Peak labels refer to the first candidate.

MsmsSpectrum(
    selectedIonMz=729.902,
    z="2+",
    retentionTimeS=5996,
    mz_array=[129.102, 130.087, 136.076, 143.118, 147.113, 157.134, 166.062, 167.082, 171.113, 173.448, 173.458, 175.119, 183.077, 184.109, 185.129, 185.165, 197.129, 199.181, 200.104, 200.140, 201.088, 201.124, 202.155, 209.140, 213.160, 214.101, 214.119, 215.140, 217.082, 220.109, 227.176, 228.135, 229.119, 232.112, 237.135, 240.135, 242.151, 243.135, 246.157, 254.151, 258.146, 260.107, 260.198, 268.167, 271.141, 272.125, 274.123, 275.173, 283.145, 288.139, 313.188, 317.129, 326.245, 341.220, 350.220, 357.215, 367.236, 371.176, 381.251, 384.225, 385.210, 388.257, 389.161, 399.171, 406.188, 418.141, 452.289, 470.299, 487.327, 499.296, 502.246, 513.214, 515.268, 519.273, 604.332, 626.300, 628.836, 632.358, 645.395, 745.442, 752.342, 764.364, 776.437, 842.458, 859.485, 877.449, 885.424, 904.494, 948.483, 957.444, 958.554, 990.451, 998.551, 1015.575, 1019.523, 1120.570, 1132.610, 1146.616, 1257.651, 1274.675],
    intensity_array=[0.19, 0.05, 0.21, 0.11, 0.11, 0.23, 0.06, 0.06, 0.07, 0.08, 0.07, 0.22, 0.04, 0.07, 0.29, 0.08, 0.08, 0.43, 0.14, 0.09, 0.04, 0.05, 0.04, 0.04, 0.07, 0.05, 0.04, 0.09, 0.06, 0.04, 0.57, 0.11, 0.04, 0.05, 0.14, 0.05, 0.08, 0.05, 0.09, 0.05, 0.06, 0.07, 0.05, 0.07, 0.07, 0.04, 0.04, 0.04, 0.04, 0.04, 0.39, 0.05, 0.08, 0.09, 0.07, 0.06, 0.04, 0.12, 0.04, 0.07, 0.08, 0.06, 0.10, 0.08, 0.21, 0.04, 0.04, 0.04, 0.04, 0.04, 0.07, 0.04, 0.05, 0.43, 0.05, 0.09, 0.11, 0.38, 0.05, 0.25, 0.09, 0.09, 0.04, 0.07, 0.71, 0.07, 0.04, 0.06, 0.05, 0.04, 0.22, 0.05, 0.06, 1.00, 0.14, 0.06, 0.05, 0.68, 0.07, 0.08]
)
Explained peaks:
157.13 → a2
175.12 → y1
185.13 → b2
199.18 → internal-LI-CO
200.10 → internal-AQ
200.14 → internal-NL-CO
214.12 → internal-VN
227.18 → internal-LI
228.14 → internal-NL
232.11 → internal-QM-CO
246.16 → y2
260.11 → internal-QM
271.14 → internal-GVN
274.12 → internal-LC[Carbamidomethyl]
288.14 → internal-MGV
313.19 → b3
317.13 → internal-QMG
341.22 → internal-NLI
384.23 → internal-GVNL
389.16 → y3-NH3
406.19 → y3
502.25 → y4-NH3
519.27 → y4
632.36 → y5
745.44 → y6
842.46 → y7-NH3
859.49 → y7
958.55 → y8
998.55 → y9-NH3
1015.58 → y9
1146.62 → y10
1257.65 → y11-NH3
1274.68 → y11
Best candidate: LAQMGVNLILC[Carbamidomethyl]AR - secure, 99%
Modified residues: carbamidomethylation on C11
Chemical formula: C62H111N19O17S2
Calculated mass: 1457.7847 Da
Explained intensity: 63%
Backbone bonds with an ion: 11 of 12
Source protein: Oxidoreductase, short chain dehydrogenase/reductase family protein (sdh2, D5RB91)
Residues: 28-40
Measured neutral mass: 1457.789 Da

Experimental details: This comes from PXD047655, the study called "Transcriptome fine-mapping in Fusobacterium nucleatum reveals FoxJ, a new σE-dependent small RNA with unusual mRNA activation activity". The sample is from Fusobacterium nucleatum subsp. nucleatum ATCC 23726. Conditions of this sample: strain: ATCC 23726; material: cells; genome: NZ_CP028109.1. enzyme=trypsin. Acquisition: HCD on Orbitrap Fusion.